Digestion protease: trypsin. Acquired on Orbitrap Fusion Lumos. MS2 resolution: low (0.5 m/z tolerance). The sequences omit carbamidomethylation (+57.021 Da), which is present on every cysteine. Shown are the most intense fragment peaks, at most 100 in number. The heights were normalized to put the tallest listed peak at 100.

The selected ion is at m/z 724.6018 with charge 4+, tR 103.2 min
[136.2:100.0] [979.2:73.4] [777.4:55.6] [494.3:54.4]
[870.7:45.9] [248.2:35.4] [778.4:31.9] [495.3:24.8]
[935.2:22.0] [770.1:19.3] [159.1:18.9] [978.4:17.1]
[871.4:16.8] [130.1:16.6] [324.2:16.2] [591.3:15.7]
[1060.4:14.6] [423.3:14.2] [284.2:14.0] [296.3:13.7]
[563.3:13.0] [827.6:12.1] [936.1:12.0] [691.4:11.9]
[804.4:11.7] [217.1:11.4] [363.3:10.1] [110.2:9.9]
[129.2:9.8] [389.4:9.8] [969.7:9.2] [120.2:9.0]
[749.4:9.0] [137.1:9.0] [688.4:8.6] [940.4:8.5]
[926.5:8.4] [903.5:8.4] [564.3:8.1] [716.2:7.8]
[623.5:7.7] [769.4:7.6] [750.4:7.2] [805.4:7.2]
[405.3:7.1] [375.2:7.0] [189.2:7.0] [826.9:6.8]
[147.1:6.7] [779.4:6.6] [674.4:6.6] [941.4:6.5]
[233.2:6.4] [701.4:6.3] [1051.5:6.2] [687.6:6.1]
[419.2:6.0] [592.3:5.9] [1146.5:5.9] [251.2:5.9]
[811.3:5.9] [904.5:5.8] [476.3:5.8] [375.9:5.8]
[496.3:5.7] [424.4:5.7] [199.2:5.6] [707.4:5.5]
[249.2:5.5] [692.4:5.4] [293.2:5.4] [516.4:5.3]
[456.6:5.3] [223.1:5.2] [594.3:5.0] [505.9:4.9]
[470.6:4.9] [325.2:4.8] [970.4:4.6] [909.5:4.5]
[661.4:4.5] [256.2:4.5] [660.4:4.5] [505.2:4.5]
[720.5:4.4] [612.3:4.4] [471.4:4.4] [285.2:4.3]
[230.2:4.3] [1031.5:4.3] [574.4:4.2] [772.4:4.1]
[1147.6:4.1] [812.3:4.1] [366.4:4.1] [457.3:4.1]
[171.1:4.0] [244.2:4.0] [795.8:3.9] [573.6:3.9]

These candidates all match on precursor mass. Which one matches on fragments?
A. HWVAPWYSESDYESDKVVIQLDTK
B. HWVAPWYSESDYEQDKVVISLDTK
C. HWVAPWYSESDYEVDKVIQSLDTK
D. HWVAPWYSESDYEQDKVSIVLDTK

C
Matches among the b and y ions: 25 for A, 25 for B, 30 for C and 24 for D.

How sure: confident
Annotation: 147.1 -> y1+; 248.2 -> y2+; 363.3 -> y3+; 563.3 -> y5+; 691.4 -> y6+; 804.4 -> y7+; 903.5 -> y8+; 688.4 -> y12++; 826.9 -> y14++; 870.7 -> y15++; 935.2 -> y16++; 978.4 -> y17++; 1060.4 -> y18++; 324.2 -> b2+; 423.3 -> b3+; 494.3 -> b4+; 591.3 -> b5+; 777.4 -> b6+; 389.4 -> b6++; 940.4 -> b7+; 129.2 -> y1-H2O+; 130.1 -> y1-NH3+; 230.2 -> y2-H2O+; 674.4 -> y6-NH3+; 969.7 -> y17-H2O++; 405.3 -> b3-H2O+; 749.4 -> a6+; 296.3 -> b5++ or a2+; 110.2 -> imm. H; 136.2 -> imm. Y; 159.1 -> imm. W; 424.4 -> b3+ isotope; 592.3 -> b5+ isotope; 692.4 -> y6+ isotope; 778.4 -> b6+ isotope; 805.4 -> y7+ isotope; 904.5 -> y8+ isotope; 941.4 -> b7+ isotope